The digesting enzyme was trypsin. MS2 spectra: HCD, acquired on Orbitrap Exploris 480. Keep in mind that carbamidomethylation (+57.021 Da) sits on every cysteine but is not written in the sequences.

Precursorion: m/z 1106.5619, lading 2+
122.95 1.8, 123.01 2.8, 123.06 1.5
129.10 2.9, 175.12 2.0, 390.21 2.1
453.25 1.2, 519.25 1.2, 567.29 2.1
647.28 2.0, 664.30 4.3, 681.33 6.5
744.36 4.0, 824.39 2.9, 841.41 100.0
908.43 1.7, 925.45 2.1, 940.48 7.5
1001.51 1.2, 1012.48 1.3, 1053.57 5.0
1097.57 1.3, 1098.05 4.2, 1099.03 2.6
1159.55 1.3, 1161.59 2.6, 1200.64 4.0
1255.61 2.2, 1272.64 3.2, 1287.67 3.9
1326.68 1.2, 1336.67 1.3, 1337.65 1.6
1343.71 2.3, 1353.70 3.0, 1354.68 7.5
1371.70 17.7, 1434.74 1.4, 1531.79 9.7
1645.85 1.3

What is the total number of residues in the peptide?
The peptide has 19 residues.

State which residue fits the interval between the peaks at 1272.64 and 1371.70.
The difference is 99.06, which corresponds to valine (V), residue mass 99.07.

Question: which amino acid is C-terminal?
R, that is, arginine.

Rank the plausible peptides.
(pyro)-QVKNNNPFSFLVPPQESQR - very strong, 99%

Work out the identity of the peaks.
  841.41 y7
  1371.70 b12
  1531.79 y13
  940.48 y8
  1354.68 b12-NH3
  681.33 b6
  1053.57 y9
  664.30 b6-NH3
  1098.05 p-NH3²⁺
  1200.64 y10
  744.36 y6
  1287.67 y11
  1272.64 b11
  824.39 y7-NH3
  1343.71 a12
  1255.61 b11-NH3
  390.21 y3
  567.29 b5
  925.45 b8
  175.12 y1
  908.43 b8-NH3
  1434.74 y12
  1159.55 b10
  1012.48 b9
  453.25 b4
  1001.51 y17²⁺
  519.25 y4

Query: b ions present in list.
b4, b5, b6, b8, b9, b10, b11 and b12.

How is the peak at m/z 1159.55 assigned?
Peak m/z 1159.55 -> b10: the first 10 residues (QVKNNNPFSF), charge 1+.

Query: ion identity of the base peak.
Peak at m/z 841.41, assigned y7: the last 7 residues (PPQESQR), charge 1+.

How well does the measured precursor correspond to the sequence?
Taking 1106.5609 as the calculated m/z, the error equals +0.9 ppm.